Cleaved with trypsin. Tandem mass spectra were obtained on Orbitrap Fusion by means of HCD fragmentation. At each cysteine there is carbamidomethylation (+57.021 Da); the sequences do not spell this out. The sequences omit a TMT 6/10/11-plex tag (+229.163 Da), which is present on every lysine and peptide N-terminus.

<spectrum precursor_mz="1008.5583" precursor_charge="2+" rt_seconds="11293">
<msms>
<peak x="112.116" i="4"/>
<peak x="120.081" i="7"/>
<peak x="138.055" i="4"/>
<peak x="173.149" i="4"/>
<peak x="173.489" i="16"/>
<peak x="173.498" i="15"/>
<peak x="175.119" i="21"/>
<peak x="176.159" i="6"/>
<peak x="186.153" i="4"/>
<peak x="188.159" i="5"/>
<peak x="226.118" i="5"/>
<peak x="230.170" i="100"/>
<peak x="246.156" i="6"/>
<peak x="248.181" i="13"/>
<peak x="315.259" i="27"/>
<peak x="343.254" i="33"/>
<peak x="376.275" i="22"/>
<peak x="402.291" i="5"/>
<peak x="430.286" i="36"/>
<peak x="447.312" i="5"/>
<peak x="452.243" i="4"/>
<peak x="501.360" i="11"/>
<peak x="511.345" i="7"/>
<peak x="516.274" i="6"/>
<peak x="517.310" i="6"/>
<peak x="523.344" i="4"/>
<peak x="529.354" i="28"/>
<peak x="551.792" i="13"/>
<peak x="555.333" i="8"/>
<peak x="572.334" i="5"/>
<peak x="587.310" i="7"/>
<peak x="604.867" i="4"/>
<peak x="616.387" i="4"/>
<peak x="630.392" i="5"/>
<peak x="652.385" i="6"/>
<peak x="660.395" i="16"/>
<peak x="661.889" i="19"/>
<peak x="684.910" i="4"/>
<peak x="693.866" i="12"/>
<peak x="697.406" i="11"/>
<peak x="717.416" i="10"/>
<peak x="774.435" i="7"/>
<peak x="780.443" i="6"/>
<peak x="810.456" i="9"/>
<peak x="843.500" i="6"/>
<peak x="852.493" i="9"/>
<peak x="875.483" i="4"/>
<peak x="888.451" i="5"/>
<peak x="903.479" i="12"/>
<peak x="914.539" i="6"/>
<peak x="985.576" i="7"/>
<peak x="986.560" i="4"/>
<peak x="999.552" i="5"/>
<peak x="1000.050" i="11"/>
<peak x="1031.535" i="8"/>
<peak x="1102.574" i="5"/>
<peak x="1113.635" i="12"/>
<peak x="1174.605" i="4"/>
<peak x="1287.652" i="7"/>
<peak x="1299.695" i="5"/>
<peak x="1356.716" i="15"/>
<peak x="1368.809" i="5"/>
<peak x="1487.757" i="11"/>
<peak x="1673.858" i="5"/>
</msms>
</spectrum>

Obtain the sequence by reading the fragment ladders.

For the precursor at m/z 1008.5583 in charge state 2+, the neutral mass is 2015.102 Da.

The y series goes from the C-terminus, and its starting value is water plus a proton (19.018):
y1 175.119: +156.101 = R
y2 246.156: +71.037 = A
y? 517.310: +271.154 = an open gap
y? 630.392: +113.082 = L/I
y? 843.500: +213.108 = a mass that would fit G + R, or N + V
y? 914.539: +71.039 = A
y? 985.576: +71.037 = A
y? 1113.635: +128.059 = Q
y? 1299.695: +186.060 = a mass that would fit W, or A + D, or E + G
y? 1356.716: +57.021 = G
y? 1487.757: +131.041 = M
y? 1673.858: +186.101 = a mass that would fit S + V
Step from the last y ion to MH+: 342.25 = L/I with the terminal +229.16

For the b series, read from the N-terminus and start from a proton (1.007):
b1 343.254: +342.247 = L/I with the terminal +229.16
b2 430.286: +87.032 = S
b3 529.354: +99.068 = V
b4 660.395: +131.041 = M
b5 717.416: +57.021 = G
b6 774.435: +57.019 = G
b7 903.479: +129.044 = E
b8 1031.535: +128.056 = Q
b9 1102.574: +71.039 = A
b11 1287.652: +185.078 = a mass that would fit A + N, or G + Q

Across the two ladders, b 1287.652 to the complement of y 843.500: 114.04 = N
Across the two ladders, b 1287.652 to the complement of y 630.392: 99.07 = V

That gives LSVMGGEQAANVL[gap 271.154]AR; these steps do not settle the rest. Any L could be I.

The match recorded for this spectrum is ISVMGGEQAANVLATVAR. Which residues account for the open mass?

- ATV: calculated 271.153, observed 271.154
The peptide's calculated mass is 2015.104 Da.

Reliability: confident
Fragment annotation: y1 175.119, tag ion 230.170, y2 246.156, a1 315.259, b1 343.254, a2 402.291, b2 430.286, a3 501.360, b3-H2O 511.345, y5 517.310, b3 529.354, y6 630.392, b4 660.395, b5 717.416, b6 774.435, y8 843.500, a7 875.483, b7 903.479, y9 914.539, y10 985.576, p-H2O++ 999.552, p-NH3++ 1000.050, b8 1031.535, b9 1102.574, y11 1113.635, b11 1287.652, y13 1299.695, y14 1356.716, y15 1487.757, y17 1673.858